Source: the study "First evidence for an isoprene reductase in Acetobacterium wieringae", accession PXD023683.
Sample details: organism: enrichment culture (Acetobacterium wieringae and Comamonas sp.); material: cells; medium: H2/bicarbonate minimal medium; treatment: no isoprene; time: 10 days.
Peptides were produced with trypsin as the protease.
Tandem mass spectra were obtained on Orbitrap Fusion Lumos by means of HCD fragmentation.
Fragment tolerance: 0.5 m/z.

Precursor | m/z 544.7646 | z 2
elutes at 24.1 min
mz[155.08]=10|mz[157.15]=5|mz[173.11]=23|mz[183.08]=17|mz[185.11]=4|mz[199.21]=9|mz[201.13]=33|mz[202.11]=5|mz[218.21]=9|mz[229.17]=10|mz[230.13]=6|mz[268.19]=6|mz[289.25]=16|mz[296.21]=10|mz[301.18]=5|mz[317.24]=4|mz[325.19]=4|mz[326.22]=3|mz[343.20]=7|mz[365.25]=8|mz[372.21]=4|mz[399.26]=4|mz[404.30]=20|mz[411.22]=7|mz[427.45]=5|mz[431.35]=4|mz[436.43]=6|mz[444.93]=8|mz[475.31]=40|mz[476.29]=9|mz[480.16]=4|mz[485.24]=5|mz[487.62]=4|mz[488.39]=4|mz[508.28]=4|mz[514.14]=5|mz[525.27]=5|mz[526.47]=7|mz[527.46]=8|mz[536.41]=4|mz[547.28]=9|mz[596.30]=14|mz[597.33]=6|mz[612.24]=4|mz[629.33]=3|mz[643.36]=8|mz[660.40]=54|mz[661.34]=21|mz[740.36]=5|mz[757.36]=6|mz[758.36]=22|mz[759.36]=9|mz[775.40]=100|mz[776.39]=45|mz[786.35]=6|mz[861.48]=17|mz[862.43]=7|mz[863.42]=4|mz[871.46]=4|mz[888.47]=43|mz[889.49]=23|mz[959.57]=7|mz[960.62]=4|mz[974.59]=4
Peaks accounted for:
775.40,y8
660.40,y7
776.39,y8+i
888.47,y9
475.31,y5
201.13,b2
889.49,y9+i
173.11,a2
758.36,y8-NH3
661.34,y7+i
404.30,y4
183.08,b2-H2O
289.25,y3
596.30,b6-H2O
229.17,y5-H2O^2
296.21,b3-H2O
476.29,y5+i
218.21,y2
759.36,y8-NH3+i
444.93,y9^2
643.36,y7-NH3
959.57,y10
411.22,b4-H2O
757.36,y8-H2O
525.27,b5-H2O
960.62,y10+i
Proposed peptide: EALDNAADAAK (prob. 99%)
Molecular formula: C44H73N13O19
Calculated mass: 1087.5146 Da
Explained intensity: 73%
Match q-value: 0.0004
Residues whose order the peaks leave open: N5-A6, A10-K11